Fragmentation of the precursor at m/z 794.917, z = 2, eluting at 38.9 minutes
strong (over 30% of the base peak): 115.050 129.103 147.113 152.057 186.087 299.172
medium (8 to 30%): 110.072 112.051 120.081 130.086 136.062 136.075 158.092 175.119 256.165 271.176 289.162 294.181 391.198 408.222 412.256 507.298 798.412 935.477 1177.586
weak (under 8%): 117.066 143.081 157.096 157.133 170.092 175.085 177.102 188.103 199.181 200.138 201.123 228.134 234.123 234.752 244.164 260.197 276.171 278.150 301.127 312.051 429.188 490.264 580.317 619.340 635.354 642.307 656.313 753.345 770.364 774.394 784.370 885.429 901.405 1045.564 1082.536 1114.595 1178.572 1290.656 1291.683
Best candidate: (carb)-AALLNQHYQVNFK
How sure: 0.99
Formula: C72H109N21O20
Cleavages seen: 11 of 12
Protein's organism: Homo sapiens
Neutral mass: 1587.819 Da
Stretches of unproven order: N5-Q6
Annotation:
110.072  H immonium
115.050  b1
120.081  F immonium
129.103  y1-H2O
130.086  y1-NH3
136.075  Y immonium
147.113  y1
158.092  a2
186.087  b2
200.138  int. LN-CO
228.134  int. LN
271.176  a3
276.171  y2-H2O
294.181  y2
299.172  b3
301.127  int. HY
391.198  y3-NH3
408.222  y3
412.256  b4
429.188  int. QHY
490.264  y4-NH3
507.298  y4
635.354  y5
774.394  b7-NH3
798.412  y6
935.477  y7
1082.536  b9
1177.586  y9
1290.656  y10

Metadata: Species of origin: Homo sapiens. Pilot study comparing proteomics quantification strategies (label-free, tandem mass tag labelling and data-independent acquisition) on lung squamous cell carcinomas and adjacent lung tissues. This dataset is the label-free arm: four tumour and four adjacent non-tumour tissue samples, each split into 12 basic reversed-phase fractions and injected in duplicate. Conditions of this sample: material: lung tissue; clinical group: lung squamous cell carcinoma tumor; method: label-free LC-MS/MS, Q Exactive, basic reversed-phase fractionation; fraction: bRPLC fraction 05. Proteins were subjected to digestion with trypsin. Peptide fragmentation: HCD.